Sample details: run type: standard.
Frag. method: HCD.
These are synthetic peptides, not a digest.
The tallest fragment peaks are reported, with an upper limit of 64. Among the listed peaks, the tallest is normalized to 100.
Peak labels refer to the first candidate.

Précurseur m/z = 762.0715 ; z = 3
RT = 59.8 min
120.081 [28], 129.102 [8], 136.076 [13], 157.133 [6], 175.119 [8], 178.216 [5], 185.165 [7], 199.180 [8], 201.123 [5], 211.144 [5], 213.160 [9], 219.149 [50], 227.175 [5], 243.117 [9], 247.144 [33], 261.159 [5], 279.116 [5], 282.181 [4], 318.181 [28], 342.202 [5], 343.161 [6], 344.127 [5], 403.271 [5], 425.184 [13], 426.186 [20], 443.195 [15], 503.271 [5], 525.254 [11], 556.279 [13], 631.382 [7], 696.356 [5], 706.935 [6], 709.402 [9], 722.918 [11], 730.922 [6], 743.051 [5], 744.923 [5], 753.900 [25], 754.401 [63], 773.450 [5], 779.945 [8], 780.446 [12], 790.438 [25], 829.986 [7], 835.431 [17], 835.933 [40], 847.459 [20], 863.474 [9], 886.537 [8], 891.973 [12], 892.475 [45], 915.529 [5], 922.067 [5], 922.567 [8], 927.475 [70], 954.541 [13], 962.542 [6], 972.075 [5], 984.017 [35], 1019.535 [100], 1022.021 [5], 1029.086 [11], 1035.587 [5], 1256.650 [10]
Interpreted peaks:
| m/z | ion |
|---|---|
| 175.119 | y1 +R |
| 631.382 | y5 |
| 863.474 | y7 +TM |
| 962.542 | y8 +V |
| 1256.650 | y10 +YM |
| 790.438 | y13(2+) +PLL |
| 847.459 | y14(2+) +N |
| 927.475 | y15(2+) +C(cam) |
| 984.017 | y16(2+) +I |
| 1019.535 | y17(2+) +A |
| 247.144 | b2 +FV |
| 318.181 | b3 +A |
| 219.149 | a2 |
| 199.180 | internal LL-28 |
| 201.123 | internal VT |
| 211.144 | internal PL |
| 227.175 | internal LL |
| 120.081 | immonium F |
| 136.076 | immonium Y |
Sequence: FVAIC(cam)NPLLYMVTMSQKLR
Assignment confidence: 0.99
Runners-up: none in contention
Monoisotopic mass: 2283.1942 Da; Error: -0.7 ppm; Observed mass: 2283.193 Da; Order not shown by the fragments: F1-V2, P7-L9, Y10-M11, T13-M14, S15-L18